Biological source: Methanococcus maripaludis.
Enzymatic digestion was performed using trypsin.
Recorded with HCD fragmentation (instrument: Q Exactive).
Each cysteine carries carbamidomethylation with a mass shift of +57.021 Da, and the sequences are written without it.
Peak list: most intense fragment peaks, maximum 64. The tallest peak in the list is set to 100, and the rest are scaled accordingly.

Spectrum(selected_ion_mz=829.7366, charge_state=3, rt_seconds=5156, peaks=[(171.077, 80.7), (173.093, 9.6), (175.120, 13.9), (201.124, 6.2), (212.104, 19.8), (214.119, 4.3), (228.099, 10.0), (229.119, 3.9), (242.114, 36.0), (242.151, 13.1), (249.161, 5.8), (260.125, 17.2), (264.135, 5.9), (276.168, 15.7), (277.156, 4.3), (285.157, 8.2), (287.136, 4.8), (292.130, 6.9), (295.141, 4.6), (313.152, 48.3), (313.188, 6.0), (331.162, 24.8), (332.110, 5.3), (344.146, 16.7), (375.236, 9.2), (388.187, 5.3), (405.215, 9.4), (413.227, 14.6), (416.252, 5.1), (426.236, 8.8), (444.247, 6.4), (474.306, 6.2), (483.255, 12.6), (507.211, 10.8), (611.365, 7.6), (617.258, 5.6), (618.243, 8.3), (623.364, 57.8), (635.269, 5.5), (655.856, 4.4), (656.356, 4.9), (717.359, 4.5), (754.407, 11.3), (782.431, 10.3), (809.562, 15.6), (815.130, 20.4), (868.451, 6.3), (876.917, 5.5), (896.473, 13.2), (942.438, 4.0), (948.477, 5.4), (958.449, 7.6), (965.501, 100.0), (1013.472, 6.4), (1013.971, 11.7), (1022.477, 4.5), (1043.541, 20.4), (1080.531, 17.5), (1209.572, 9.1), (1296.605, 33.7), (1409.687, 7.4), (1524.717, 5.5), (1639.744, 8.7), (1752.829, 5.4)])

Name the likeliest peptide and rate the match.
SATAIQYLDDISEDPNMPIHTR
ID confidence: secure, 99%

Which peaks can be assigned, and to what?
{"173.09": "int AT", "175.12": "y(1)", "201.12": "int IS", "212.10": "int PN", "229.12": "int LD", "242.11": "b(3)-H2O", "242.15": "int IQ", "249.16": "int YL-CO", "260.13": "b(3)", "264.14": "int QY-CO", "276.17": "y(2)", "277.16": "int YL", "292.13": "int QY", "313.15": "b(4)-H2O", "313.19": "int AIQ", "331.16": "b(4)", "332.11": "int SED", "344.15": "int LDD", "405.22": "int IQY", "413.23": "y(3)", "416.25": "a(5)", "426.24": "b(5)-H2O", "444.25": "b(5)", "483.26": "y(8)^2", "507.21": "int YLDD", "623.36": "y(5)", "717.36": "b(7)-H2O", "754.41": "y(6)", "868.45": "y(7)", "876.92": "y(15)^2", "948.48": "y(8)-NH3", "958.45": "y(16)^2", "965.50": "y(8)", "1013.47": "y(17)-H2O^2", "1013.97": "y(17)-NH3^2", "1022.48": "y(17)^2", "1080.53": "y(9)", "1209.57": "y(10)", "1296.61": "y(11)", "1409.69": "y(12)", "1524.72": "y(13)", "1639.74": "y(14)", "1752.83": "y(15)"}